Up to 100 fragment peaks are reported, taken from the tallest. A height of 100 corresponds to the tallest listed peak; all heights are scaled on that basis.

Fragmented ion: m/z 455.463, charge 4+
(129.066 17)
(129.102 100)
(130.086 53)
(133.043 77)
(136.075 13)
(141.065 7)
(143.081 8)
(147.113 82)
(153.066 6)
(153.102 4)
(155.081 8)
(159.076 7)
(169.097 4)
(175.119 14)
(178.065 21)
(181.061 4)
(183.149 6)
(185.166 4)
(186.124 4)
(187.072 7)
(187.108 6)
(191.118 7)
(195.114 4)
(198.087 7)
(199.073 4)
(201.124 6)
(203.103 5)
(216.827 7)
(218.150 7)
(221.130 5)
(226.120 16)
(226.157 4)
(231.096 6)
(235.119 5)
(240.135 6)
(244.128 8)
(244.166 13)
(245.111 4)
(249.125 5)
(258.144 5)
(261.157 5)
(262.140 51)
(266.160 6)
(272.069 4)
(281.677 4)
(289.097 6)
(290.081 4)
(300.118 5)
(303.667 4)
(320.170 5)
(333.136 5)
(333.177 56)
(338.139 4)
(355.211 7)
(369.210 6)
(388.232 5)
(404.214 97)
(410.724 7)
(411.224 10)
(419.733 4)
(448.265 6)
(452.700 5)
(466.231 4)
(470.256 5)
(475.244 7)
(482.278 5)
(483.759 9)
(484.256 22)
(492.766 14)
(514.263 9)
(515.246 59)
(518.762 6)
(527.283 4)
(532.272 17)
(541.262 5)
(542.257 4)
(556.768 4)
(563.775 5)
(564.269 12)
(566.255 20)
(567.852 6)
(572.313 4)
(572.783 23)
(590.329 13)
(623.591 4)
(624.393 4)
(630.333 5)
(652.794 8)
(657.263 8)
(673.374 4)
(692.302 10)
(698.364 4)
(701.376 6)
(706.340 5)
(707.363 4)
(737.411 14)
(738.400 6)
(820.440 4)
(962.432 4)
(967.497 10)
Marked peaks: 129.102 (y1-18), 130.086 (y1-17), 133.043 (imm. C(cam)), 136.075 (imm. Y), 143.081 (AA internal), 147.113 (y1), 159.076 (AD-28 internal), 187.072 (AD internal), 203.103 (TE-28 internal), 221.130 (FT-28 internal), 231.096 (TE internal), 244.128 (y2-18), 245.111 (y2-17), 249.125 (FT internal), 262.140 (y2), 272.069 (EC(cam)-18 internal), 289.097 (C(cam)Q internal), 290.081 (EC(cam) internal), 320.170 (b2), 333.177 (y3), 338.139 (y6-17^2+), 369.210 (b6^2+), 404.214 (y4), 410.724 (b7-18^2+), 411.224 (b7-17^2+), 419.733 (b7^2+), 448.265 (b3), 475.244 (b8-18^2+), 484.256 (b8^2+), 514.263 (y5-18), 515.246 (y5-17), 532.272 (y5), 564.269 (b9^2+), 692.302 (y6), 737.411 (b6), 820.440 (b7-18), 967.497 (b8)
Call: RYKAAFTEC(cam)C(cam)QAADK
How sure: 0.99
Modified residues: carbamidomethylation on C9 and carbamidomethylation on C10; Monoisotopic mass: 1817.8189 Da; Explained intensity: 65%; Cleavages seen: 11 of 14; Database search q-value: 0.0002; Protein: Albumin (ALB, P02768); Residues: 184-198; Taxon: Homo sapiens; Precursor neutral mass: 1817.823 Da; Order not fixed by the main ion series: R1-Y2, A4-F6

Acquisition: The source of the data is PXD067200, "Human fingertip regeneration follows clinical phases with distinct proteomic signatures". Sample from Homo sapiens. Recorded for this sample: material: wound fluid; clinical group: fingertip amputation wound; treatment: silicone finger cap. The enzyme used for digestion was trypsin. Spectrometer: Q Exactive HF.